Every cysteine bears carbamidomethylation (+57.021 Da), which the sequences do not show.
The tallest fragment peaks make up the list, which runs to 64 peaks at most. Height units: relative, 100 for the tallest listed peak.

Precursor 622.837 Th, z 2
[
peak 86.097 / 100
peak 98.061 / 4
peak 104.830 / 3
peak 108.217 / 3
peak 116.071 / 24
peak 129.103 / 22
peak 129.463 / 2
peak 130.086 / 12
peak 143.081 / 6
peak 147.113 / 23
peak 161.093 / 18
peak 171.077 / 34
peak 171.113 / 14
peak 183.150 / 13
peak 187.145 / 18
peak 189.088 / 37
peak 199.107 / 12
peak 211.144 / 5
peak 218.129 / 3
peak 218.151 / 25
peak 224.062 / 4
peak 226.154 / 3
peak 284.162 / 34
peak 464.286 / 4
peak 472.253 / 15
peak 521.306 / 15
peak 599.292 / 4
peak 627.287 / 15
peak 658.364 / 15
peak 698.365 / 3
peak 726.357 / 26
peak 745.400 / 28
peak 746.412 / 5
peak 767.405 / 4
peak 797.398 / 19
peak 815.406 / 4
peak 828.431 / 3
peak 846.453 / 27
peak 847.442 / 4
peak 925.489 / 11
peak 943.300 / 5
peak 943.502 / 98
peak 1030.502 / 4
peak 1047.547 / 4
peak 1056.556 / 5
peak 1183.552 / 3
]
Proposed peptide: STLPTSHGFVAK (near certain)
Modified residues: none
Molecular formula: C56H89N15O17
Calculated mass: 1243.6561 Da
Explained intensity: 78%
Backbone bonds with an ion: 9 of 11
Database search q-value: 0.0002
Protein's organism: Sordaria macrospora
Explained peaks: 147.113 = y1, 218.151 = y2, 464.286 = y4, 521.306 = y5, 658.364 = y6, 745.400 = y7, 846.453 = y8, 943.502 = y9, 472.253 = y9^2+, 189.088 = b2, 129.103 = y1-H2O, 130.086 = y1-NH3, 828.431 = y8-H2O, 925.489 = y9-H2O, 171.077 = b2-H2O, 284.162 = b3-H2O, 161.093 = a2, 171.113 = int(VA), 183.150 = int(LP-CO), 199.107 = int(PT), 211.144 = int(LP), 627.287 = int(PTSHGF), 86.097 = immonium L/I

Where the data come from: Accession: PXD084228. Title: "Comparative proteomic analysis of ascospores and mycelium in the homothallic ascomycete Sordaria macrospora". This sample is of Sordaria macrospora origin. Digestion enzyme: trypsin. Tandem mass spectra were obtained on Q Exactive HF by means of HCD fragmentation.